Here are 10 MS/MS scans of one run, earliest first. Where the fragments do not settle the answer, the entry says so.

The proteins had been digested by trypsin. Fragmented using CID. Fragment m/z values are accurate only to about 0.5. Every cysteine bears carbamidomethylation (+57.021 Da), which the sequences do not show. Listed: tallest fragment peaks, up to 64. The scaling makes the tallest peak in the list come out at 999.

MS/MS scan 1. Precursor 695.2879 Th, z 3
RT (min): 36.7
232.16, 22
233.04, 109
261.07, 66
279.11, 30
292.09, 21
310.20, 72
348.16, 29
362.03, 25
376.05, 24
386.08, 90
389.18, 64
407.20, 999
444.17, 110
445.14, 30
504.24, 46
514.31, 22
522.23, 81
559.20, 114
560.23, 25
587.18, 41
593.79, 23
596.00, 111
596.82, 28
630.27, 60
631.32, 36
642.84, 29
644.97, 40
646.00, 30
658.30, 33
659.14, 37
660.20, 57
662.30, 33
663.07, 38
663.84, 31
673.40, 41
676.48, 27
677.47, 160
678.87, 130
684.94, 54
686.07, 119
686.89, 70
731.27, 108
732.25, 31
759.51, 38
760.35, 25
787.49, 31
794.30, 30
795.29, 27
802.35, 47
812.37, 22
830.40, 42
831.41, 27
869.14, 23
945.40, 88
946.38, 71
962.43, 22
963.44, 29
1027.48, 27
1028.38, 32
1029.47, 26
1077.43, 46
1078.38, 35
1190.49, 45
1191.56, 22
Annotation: 232.16 = y2 +GR | 794.30 = y10 | 677.47 = b10 | 662.30 = y8-H2O | 945.40 = b26-H2O^2
ID: GGGGYGGGGGGYGGGGYGGGGGYGGGR picked at isotope +2 - 0.60; alternatively PSPYNWSECAESCTGNPK - 0.10

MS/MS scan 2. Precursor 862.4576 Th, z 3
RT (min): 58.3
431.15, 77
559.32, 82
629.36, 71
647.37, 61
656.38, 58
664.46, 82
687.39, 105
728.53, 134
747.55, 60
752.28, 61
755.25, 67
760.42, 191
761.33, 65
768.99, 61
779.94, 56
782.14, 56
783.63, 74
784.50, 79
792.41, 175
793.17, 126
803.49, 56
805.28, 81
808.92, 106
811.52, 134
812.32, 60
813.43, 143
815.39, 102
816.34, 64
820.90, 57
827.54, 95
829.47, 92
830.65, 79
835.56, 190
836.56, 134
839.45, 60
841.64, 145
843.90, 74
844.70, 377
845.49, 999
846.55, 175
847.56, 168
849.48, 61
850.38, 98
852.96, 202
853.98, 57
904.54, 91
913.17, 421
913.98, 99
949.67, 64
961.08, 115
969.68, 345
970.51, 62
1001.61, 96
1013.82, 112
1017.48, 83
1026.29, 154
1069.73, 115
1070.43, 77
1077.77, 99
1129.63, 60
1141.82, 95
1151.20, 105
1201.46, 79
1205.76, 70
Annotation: 431.15 = y3 +QQR | 559.32 = y4 +Q | 687.39 = y5 +Q | 815.39 = y6 +Q | 664.46 = y10^2 | 728.53 = y11^2 +Q | 792.41 = y12^2 +Q | 913.17 = y14^2 +LQ | 969.68 = y15^2 +I | 1026.29 = y16^2 +I | 1069.73 = y17^2 +S | 1151.20 = y18^2 +Y | 647.37 = b6 | 760.42 = b7 +I | 1001.61 = b9 +LQ | 1129.63 = b10 +Q | 949.67 = b16^2 | 1013.82 = b17^2 +Q | 1077.77 = b18^2 +Q | 1141.82 = b19^2 +Q | 1205.76 = b20^2 +Q | 845.49 = a8 | 761.33 = b7 iso1 | 816.34 = y6 iso1
ID: AIVYSIILQQQQQQQQQQQQR picked at isotope +1 - 0.99
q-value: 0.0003

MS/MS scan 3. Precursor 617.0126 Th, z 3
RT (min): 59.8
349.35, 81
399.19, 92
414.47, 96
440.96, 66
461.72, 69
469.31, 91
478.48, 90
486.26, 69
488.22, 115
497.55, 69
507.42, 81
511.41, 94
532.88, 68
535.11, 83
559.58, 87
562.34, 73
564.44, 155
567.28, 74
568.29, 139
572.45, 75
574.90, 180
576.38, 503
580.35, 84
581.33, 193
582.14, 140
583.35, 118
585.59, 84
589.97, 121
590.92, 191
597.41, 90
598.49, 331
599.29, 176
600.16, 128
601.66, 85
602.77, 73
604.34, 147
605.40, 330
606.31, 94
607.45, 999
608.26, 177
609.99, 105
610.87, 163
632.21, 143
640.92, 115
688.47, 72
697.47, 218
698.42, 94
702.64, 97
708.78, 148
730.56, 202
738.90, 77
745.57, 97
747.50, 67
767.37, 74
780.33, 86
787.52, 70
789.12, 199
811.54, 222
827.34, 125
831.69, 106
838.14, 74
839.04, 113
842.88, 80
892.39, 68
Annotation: 478.48 = y9^2 | 535.11 = y10^2 +I | 640.92 = y12^2 +DP | 568.29 = b6 | 780.33 = b8 +DP | 532.88 = b11^2 +IGN | 576.38 = b12^2 +S | 787.52 = b16^2 | 767.37 = y7-NH3 | 688.47 = y13-H2O^2 | 567.28 = b12-H2O^2 | 697.47 = y6 or y13^2 | 610.87 = precursor-H2O^3
ID: GPVSNIDPIGNSPVIIQK picked at isotope +1 - 0.75

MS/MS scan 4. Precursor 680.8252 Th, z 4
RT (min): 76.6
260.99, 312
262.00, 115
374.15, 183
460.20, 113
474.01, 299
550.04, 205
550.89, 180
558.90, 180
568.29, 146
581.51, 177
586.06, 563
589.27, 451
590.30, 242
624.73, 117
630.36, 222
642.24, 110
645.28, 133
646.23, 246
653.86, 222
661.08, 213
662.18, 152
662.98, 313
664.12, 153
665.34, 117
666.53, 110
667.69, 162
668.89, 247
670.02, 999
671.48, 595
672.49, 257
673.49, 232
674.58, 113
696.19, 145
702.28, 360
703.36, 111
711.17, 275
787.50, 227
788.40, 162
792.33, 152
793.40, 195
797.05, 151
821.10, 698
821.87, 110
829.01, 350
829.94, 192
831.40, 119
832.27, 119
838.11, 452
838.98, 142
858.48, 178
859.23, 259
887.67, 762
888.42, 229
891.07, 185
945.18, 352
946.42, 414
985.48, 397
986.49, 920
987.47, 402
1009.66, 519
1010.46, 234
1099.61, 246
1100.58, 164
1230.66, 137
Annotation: 460.20 = y4 | 589.27 = y5 +E | 702.28 = y6 +L | 831.40 = y7 +E | 946.42 = y8 +D | 787.50 = b13^2 | 838.11 = b14^2 +T | 887.67 = b15^2 +V | 945.18 = b16^2 +D | 1009.66 = b17^2 +E | 1230.66 = b21^2 | 821.10 = b21^3 | 630.36 = y11^2 or b16^3 | 703.36 = y6 iso1
ID: AFEYFDKDHSGYITVDELEEALK picked at isotope +1 - 0.99
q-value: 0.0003

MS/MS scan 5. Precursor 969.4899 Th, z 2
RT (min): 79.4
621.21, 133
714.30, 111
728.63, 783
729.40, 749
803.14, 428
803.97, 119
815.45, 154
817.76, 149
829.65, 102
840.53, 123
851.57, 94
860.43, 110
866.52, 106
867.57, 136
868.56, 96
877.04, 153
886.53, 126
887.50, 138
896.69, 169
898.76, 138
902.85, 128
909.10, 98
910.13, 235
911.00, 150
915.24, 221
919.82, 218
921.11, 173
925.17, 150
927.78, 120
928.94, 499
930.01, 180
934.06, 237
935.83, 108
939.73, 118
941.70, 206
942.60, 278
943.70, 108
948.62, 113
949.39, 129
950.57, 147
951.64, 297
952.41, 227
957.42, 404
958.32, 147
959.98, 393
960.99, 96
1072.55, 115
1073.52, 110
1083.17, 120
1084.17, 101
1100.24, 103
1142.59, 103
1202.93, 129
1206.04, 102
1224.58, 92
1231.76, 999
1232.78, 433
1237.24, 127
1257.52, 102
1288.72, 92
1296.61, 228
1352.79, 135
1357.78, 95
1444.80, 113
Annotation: 714.30 = y6 | 815.45 = y7 +T | 886.53 = y8 +A | 957.42 = y9 +A | 1072.55 = y10 +D | 1444.80 = y14 | 860.43 = y16^2 +QF | 866.52 = b8 | 1224.58 = b12 | 1352.79 = b13 +Q | 621.21 = b6-NH3 | 958.32 = y9 iso1
ID: FAQFGSDLDAATQALLNR - 0.85
Precursor mass error: +0.5 ppm; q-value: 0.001; Cleavage: one end was not made by the enzyme

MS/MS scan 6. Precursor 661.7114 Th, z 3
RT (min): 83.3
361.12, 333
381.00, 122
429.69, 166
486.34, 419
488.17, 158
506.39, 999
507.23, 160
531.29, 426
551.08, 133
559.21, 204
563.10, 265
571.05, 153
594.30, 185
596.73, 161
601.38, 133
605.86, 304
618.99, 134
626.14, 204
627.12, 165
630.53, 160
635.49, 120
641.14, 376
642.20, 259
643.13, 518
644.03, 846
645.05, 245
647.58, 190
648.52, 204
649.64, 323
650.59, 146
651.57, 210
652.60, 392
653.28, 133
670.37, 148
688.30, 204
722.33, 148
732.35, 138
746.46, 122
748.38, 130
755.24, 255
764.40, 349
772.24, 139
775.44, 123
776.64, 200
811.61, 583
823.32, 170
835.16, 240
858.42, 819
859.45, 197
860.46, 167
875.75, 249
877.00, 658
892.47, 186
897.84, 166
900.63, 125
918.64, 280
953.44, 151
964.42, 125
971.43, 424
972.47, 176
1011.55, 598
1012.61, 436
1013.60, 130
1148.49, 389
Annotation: 361.12 = y3 +DVK | 531.29 = y5 +GI | 1011.55 = y10 | 506.39 = y10^2 | 563.10 = y11^2 +L | 776.64 = y16^2 | 897.84 = y18^2 +EL | 688.30 = b7 | 858.42 = b9 +GL | 971.43 = b10 +L | 486.34 = b10^2 | 605.86 = b13^2 +PAA | 811.61 = b17^2 | 918.64 = b19^2 +DV | 859.45 = b9 iso1 | 972.47 = b10 iso1 | 1012.61 = y10 iso1
ID: TSELSAVGLLPAALQGIDVK picked at isotope +1 - 0.90
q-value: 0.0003

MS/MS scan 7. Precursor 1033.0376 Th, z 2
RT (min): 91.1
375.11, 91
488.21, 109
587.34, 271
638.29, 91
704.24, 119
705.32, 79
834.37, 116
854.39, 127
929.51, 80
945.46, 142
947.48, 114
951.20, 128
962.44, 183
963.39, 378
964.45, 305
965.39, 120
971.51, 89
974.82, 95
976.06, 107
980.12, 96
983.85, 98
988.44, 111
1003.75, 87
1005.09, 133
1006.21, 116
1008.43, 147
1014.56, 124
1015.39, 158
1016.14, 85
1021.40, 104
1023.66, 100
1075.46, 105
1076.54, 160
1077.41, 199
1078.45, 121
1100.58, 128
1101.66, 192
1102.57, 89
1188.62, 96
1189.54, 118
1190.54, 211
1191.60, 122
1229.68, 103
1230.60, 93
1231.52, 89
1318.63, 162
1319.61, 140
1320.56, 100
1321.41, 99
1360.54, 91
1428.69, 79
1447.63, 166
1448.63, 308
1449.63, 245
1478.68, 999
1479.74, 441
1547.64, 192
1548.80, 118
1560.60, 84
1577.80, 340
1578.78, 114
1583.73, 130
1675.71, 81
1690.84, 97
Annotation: 488.21 = y4 | 1100.58 = y10 | 1318.63 = y12 +SM | 834.37 = b8 | 1448.63 = b14 | 1577.80 = b15 +E | 947.48 = b9-H2O | 1319.61 = y12 iso1 | 1578.78 = b15 iso1
ID: EASKSIMSMILSAVENQVK - 0.90
Precursor mass error: +0.5 ppm

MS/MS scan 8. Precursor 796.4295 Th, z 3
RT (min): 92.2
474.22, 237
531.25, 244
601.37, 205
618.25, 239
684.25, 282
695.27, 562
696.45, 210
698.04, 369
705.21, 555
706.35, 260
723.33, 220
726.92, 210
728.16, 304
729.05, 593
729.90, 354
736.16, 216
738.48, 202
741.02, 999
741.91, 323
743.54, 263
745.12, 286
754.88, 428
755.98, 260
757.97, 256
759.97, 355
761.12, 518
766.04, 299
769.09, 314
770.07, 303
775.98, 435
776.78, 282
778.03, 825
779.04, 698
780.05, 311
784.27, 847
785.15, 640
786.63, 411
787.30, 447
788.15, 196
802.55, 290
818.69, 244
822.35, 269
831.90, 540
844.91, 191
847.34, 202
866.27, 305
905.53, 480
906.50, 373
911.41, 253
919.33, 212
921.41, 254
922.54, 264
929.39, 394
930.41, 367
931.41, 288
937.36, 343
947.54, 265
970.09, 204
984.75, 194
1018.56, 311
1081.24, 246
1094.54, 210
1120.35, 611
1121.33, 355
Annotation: 474.22 = y4 | 531.25 = y5 +G | 618.25 = y6 +S | 705.21 = y7 +S | 905.53 = y9 +SI | 1018.56 = y10 +L | 729.05 = y14^2 | 802.55 = y15^2 +F | 970.09 = y18^2 +TFS | 695.27 = b6 | 929.39 = b8 +SF | 684.25 = b12^2 | 741.02 = b13^2 +L | 784.27 = b14^2 +S | 1120.35 = b21^2 | 601.37 = y6-NH3 | 911.41 = b8-H2O | 947.54 = b18-H2O^2 | 696.45 = b6 iso1 | 706.35 = y7 iso1
ID: ELGFTFSFPVNQLSISSGTLIK picked at isotope +2 - 0.99
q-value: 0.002

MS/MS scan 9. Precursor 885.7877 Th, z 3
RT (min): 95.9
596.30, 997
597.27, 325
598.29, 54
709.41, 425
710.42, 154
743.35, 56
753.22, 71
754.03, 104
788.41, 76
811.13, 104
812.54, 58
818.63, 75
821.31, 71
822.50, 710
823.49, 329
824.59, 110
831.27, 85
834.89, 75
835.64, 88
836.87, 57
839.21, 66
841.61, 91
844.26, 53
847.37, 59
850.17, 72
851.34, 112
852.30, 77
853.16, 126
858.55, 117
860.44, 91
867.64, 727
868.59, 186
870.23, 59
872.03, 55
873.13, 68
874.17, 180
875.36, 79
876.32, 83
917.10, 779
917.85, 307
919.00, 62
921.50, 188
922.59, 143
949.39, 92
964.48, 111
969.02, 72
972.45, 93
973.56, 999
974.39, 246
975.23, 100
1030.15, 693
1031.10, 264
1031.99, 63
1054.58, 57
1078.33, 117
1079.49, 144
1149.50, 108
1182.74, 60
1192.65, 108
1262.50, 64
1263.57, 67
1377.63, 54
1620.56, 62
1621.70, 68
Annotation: 596.30 = y6 | 709.41 = y7 +I | 822.50 = y8 +I | 921.50 = y9 +V | 949.39 = b9 | 1078.33 = b10 +E | 1149.50 = b11 +A | 1262.50 = b12 +L | 1377.63 = b13 +D | 1620.56 = b16 +GAD | 811.13 = b16^2 | 867.64 = b17^2 +L | 917.10 = b18^2 +V | 973.56 = b19^2 +I | 1030.15 = b20^2 +I | 858.55 = b17-H2O^2 | 964.48 = b19-H2O^2 | 597.27 = y6 iso1 | 710.42 = y7 iso1 | 823.49 = y8 iso1 | 1621.70 = b16 iso1
ID: GFMADDQLAEALDGADLVIIPAGVPR picked at isotope +1 - 0.90
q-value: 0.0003

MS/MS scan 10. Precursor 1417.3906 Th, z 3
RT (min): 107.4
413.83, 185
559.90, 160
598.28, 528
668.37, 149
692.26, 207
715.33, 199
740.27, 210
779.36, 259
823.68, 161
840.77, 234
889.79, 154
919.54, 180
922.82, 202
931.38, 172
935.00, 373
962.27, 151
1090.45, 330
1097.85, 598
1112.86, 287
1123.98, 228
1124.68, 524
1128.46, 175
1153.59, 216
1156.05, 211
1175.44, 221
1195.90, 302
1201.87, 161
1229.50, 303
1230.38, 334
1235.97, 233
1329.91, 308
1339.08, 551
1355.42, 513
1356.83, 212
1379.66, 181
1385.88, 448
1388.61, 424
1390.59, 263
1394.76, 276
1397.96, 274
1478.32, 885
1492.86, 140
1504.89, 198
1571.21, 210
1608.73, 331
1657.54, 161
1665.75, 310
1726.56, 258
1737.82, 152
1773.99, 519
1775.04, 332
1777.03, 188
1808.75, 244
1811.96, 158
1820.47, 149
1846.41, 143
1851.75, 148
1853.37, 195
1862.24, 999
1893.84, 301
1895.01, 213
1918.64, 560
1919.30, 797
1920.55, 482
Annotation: 413.83 = y4 | 598.28 = y6 +AL | 919.54 = y9 +SSF | 1773.99 = y17 | 1920.55 = y18 +F | 1097.85 = y21^2 +GES | 1235.97 = y23^2 +LY | 1356.83 = y25^2 +EL | 1478.32 = y27^2 +EN | 1657.54 = y30^2 +VFL | 1919.30 = y35^2 | 1665.75 = b30^2 | 1918.64 = b35^2 | 1156.05 = b21-H2O^2 | 1112.86 = b20-NH3^2 or b20-H2O^2 | 1229.50 = b22-H2O^2 or y12-NH3 | 1608.73 = y29^2 or b29^2 | 1862.24 = y34^2 or b34^2 | 1775.04 = y17 iso1
ID: AAIRDPDPVVFLENELLYGESFPVSDEVLDSSFALPIGK picked at isotope +1 - 0.90
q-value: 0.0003